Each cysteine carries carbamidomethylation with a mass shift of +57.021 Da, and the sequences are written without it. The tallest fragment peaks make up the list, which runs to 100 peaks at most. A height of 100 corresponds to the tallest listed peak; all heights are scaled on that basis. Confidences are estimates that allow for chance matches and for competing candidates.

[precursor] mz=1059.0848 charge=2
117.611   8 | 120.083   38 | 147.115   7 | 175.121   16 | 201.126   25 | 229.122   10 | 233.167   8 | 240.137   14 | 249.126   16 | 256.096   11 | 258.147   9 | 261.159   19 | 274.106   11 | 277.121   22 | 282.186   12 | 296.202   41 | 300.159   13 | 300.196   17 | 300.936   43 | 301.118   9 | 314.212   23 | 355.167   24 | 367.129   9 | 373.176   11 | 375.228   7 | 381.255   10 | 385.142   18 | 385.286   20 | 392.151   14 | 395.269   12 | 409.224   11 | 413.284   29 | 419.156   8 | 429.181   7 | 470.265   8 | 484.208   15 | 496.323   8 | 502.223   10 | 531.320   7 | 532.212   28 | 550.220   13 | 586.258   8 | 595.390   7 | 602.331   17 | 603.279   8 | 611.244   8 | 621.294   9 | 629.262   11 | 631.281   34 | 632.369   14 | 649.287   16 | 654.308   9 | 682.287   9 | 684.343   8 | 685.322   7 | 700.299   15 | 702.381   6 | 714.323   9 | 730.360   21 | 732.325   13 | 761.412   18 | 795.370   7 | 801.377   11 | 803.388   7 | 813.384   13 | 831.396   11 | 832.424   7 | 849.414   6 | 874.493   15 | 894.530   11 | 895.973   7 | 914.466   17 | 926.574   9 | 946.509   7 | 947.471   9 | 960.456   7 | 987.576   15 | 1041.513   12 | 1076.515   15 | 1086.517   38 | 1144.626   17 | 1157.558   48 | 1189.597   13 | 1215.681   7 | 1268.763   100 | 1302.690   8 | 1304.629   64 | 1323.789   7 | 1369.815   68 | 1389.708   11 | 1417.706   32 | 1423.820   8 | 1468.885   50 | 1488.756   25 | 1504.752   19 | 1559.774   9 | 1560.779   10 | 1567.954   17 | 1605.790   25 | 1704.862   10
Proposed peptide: FEDGTVVTPALLIETGVIS(+27.99)K
Confidence: strong
Calculated mass: 2116.1304 Da | Precursor mass error: +11.7 ppm | Matched intensity: 39% | Bonds covered: 13 of 19 | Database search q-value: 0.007 | Protein match: Large ribosomal subunit protein uL15 (rplO, A0A1D2LJQ8) | Residues: 85-104 | Measured neutral mass: 2116.155 Da
Annotated peaks:
120.083	Imm-F
147.115	y1
240.137	GTV-18 internal
249.126	a2
256.096	DGT-18 internal
258.147	GTV internal
274.106	DGT internal
277.121	b2
282.186	PAL internal
300.196	TVV internal
373.176	DGTV internal
375.228	y3
392.151	b3
395.269	PALL internal
531.320	y5
532.212	b5-18
550.220	b5
621.294	a6
631.281	b6-18
632.369	y6
649.287	b6
730.360	b7-18
761.412	y7
831.396	b8-18
849.414	b8
874.493	y8
987.576	y9
1268.763	y12
1369.815	y13
1468.885	y14
1567.954	y15

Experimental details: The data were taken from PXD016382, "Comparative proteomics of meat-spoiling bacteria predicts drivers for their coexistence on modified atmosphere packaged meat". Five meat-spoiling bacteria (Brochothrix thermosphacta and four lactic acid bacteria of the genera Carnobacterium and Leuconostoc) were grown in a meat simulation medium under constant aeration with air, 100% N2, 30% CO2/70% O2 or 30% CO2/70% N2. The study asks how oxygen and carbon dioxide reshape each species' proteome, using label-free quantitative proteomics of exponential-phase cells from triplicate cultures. The sample: material: bacterial cells; medium: meat simulation medium; time: exponential growth phase. Protease: trypsin. Peptides were fragmented with HCD and the spectra were recorded on Q Exactive HF-X.